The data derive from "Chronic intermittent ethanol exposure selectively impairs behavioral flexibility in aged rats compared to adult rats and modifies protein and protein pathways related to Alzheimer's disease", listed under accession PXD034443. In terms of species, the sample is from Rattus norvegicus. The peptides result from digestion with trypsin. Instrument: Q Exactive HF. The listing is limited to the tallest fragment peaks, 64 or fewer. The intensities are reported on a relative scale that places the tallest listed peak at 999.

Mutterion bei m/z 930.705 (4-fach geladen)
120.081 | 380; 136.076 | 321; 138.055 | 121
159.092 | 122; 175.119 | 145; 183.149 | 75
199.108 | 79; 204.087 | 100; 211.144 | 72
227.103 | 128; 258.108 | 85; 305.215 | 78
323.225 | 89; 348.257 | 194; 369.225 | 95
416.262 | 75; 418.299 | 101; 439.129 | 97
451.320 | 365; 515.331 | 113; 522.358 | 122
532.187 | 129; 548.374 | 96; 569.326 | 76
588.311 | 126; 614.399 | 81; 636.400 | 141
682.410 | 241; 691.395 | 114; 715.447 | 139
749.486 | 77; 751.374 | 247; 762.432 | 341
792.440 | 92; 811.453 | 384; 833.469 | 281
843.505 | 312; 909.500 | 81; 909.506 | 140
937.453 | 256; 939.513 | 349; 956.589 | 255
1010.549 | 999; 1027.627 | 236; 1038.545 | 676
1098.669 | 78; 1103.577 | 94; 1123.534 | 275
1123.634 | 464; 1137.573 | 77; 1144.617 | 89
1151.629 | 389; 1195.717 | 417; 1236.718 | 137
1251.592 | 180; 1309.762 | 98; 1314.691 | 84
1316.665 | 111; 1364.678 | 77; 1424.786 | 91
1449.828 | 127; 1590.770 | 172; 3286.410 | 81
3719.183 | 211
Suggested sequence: (tmtpro)-LTGDAFELYC(cam)DVVGSPTPEIQWWYAEVNR 99%
Elemental formula: C164[13C]7H248N38[15N]2O51S | Calculated monoisotopic mass: 3718.7938 Da | Share of listed intensity explained: 48% | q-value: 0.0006 | Protein match: Neuroplastin (Nptn, P97546) | Position in protein: 43-71 | Protein's organism: Rattus norvegicus | Neutral mass: 3718.791 Da
Peaks accounted for:
120.081 | 380 = immonium F; 136.076 | 321 = immonium Y; 138.055 | 121 = ?
159.092 | 122 = immonium W; 175.119 | 145 = y1; 183.149 | 75 = ?
199.108 | 79 = ?; 204.087 | 100 = ?; 211.144 | 72 = ?
227.103 | 128 = ?; 258.108 | 85 = ?; 305.215 | 78 = intact tag
323.225 | 89 = ?; 348.257 | 194 = ?; 369.225 | 95 = ?
416.262 | 75 = ?; 418.299 | 101 = b1; 439.129 | 97 = internal YC(cam)D
451.320 | 365 = ?; 515.331 | 113 = ?; 522.358 | 122 = ?
532.187 | 129 = ?; 548.374 | 96 = a3; 569.326 | 76 = ?
588.311 | 126 = y5; 614.399 | 81 = ?; 636.400 | 141 = ?
682.410 | 241 = ?; 691.395 | 114 = b4; 715.447 | 139 = ?
749.486 | 77 = ?; 751.374 | 247 = y6; 762.432 | 341 = b5
792.440 | 92 = ?; 811.453 | 384 = ?; 833.469 | 281 = ?
843.505 | 312 = ?; 909.500 | 81 = b6; 909.506 | 140 = ?
937.453 | 256 = y7; 939.513 | 349 = ?; 956.589 | 255 = ?
1010.549 | 999 = a7; 1027.627 | 236 = ?; 1038.545 | 676 = b7
1098.669 | 78 = ?; 1103.577 | 94 = ?; 1123.534 | 275 = y8
1123.634 | 464 = a8; 1137.573 | 77 = ?; 1144.617 | 89 = ?
1151.629 | 389 = b8; 1195.717 | 417 = ?; 1236.718 | 137 = ?
1251.592 | 180 = y9; 1309.762 | 98 = ?; 1314.691 | 84 = b9
1316.665 | 111 = ?; 1364.678 | 77 = y10; 1424.786 | 91 = ?
1449.828 | 127 = ?; 1590.770 | 172 = y12; 3286.410 | 81 = ?
3719.183 | 211 = ?